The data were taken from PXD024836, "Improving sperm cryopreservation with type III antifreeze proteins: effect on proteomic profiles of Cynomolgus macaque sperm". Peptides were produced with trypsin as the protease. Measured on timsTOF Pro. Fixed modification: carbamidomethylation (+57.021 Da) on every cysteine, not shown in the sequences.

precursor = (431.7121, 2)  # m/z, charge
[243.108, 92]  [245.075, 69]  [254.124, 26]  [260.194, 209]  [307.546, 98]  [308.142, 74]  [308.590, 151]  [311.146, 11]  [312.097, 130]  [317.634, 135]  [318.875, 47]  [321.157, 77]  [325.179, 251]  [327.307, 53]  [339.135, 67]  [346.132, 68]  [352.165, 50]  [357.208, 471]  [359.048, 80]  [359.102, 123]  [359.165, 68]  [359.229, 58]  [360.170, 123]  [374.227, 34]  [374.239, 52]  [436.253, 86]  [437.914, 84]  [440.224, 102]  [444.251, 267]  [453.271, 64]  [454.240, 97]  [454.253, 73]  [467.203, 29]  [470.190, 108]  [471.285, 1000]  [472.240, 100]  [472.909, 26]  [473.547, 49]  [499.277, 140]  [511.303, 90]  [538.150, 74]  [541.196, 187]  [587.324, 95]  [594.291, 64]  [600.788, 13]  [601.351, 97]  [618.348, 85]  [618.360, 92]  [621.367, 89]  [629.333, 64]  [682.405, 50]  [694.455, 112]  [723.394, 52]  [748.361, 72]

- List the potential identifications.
  DEFPNLK [fairly confident]

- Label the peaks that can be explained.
  245.075 b2, 260.194 y2, 357.208 y3-NH3, 359.165 FPN internal, 374.239 y3, 454.253 y4-NH3, 471.285 y4, 618.360 y5

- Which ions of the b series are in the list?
  b2.

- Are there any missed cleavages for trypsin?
  None present.

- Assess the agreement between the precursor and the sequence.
  Since the calculated m/z is 431.7189, the error works out to -15.7 ppm.